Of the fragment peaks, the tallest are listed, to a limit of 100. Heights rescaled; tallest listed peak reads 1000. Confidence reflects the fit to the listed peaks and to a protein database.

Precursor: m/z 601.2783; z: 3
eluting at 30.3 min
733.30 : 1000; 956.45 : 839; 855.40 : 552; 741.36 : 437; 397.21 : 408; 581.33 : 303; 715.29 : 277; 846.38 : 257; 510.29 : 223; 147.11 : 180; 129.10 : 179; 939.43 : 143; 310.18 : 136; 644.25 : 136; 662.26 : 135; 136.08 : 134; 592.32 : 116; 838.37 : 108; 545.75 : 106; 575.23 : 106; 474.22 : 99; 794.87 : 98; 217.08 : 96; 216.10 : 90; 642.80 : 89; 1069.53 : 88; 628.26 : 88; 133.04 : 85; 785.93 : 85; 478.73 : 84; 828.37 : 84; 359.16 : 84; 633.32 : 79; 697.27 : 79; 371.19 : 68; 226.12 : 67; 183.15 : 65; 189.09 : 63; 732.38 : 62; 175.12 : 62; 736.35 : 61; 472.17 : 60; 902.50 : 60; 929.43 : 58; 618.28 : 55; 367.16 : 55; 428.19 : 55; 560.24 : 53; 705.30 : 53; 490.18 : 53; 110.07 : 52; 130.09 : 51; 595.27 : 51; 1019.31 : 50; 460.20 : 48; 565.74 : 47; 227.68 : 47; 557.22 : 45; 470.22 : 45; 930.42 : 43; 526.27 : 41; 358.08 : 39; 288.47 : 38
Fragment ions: y1 at 147.11 | y2 at 310.18 | y3 at 397.21 | y4 at 510.29 | y5 at 581.33 | y6 at 741.36 | y6(2+) at 371.19 | y7 at 855.40 | y8 at 956.45 | y8(2+) at 478.73 | y9 at 1069.53 | b3 at 359.16 | b4 at 460.20 | b5 at 575.23 | b6 at 662.26 | b7 at 733.30 | b7(2+) at 367.16 | b8 at 846.38 | b9(2+) at 474.22 | b15(2+) at 828.37 | y1-H2O at 129.10 | y1-NH3 at 130.09 | y7-NH3 at 838.37 | y8-NH3 at 939.43 | y8-NH3(2+) at 470.22 | y9-H2O(2+) at 526.27 | b2-H2O at 226.12 | b5-H2O at 557.22 | b6-H2O at 644.25 | b7-H2O at 715.29 | b9-H2O at 929.43 | b9-NH3 at 930.42 | a7 at 705.30 | prec-H2O(3+) at 595.27 | internal DT-CO at 189.09 | internal TN at 216.10 | internal DT at 217.08 | imm(C(cam)) at 133.04 | imm(Y) at 136.08
Possible sequences:
1. DKDTDSAITNC[+57.0215]ALSYK, probability 0.99
Matched intensity: 81%
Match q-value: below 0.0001
Protein: Tenascin (TNC, P24821)
Residues: 2126-2141
Species: Homo sapiens
Precursor neutral mass: 1800.813 Da
Stretches of unproven order: D1-D3

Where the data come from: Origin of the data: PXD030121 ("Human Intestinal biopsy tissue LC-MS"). The biological material was derived from Homo sapiens. The sample: material: colon biopsy tissue; clinical group: severe ulcerative colitis; treatment: none (no infliximab history). Proteins were subjected to digestion with trypsin. Measured on Orbitrap Exploris 480 (HCD).